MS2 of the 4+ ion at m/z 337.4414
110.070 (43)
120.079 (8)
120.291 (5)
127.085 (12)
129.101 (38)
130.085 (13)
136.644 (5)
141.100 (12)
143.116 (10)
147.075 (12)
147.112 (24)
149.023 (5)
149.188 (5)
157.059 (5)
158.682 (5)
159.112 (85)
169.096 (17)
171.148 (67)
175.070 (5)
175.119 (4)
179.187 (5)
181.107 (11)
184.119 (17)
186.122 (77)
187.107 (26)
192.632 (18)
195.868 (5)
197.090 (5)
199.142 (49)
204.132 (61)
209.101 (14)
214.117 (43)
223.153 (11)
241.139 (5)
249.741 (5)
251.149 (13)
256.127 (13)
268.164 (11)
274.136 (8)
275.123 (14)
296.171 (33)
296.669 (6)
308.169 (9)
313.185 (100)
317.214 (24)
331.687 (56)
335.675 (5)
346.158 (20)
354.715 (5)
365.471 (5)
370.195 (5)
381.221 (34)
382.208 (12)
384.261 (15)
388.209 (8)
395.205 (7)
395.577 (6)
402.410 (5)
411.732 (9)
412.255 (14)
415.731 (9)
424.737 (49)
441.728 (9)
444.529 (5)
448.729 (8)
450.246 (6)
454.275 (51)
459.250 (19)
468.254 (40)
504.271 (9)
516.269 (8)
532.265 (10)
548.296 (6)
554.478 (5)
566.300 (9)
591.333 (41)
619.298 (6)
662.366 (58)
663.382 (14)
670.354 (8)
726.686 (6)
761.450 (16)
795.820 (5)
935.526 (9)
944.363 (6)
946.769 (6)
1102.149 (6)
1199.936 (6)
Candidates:
  VVNVSSVAHHIGK	99%
PTMs: none; Precursor mass error: -7.5 ppm; Intensity explained: 76%; Bond coverage: 11 of 12; From protein: Retinol dehydrogenase 12 (RDH12, Q96NR8); Stretches of unproven order: none
Fragment matches: 110.070: Imm-H, 129.101: y1-H2O+, 130.085: y1-NH3+, 147.075: internal SS-CO, 147.112: y1+, 157.059: internal SS-H2O, 159.112: y3++, 171.148: a2+, 175.070: internal SS, 181.107: internal AH-CO, 186.122: y2-H2O+, 187.107: y2-NH3+, 199.142: b2+, 204.132: y2+, 209.101: internal AH, 214.117: internal VN, 223.153: internal HI-CO, 251.149: internal HI, 256.127: internal VSS-H2O, 274.136: internal VSS, 275.123: internal HH, 296.171: y5++, 308.169: internal VAH, 313.185: b3+, 317.214: y3+, 331.687: y6++, 346.158: internal AHH, 381.221: y7++, 384.261: a4+, 388.209: internal HHI, 412.255: b4+, 415.731: y8-H2O++, 424.737: y8++, 454.275: y4+, 459.250: y9-H2O++, 468.254: y9++, 566.300: y11-NH3++, 591.333: y5+, 662.366: y6+

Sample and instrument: Taxon: Homo sapiens. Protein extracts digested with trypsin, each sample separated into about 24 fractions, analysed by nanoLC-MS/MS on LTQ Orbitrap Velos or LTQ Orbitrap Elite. Enzyme used for proteolysis: trypsin. Fragmentation method: HCD.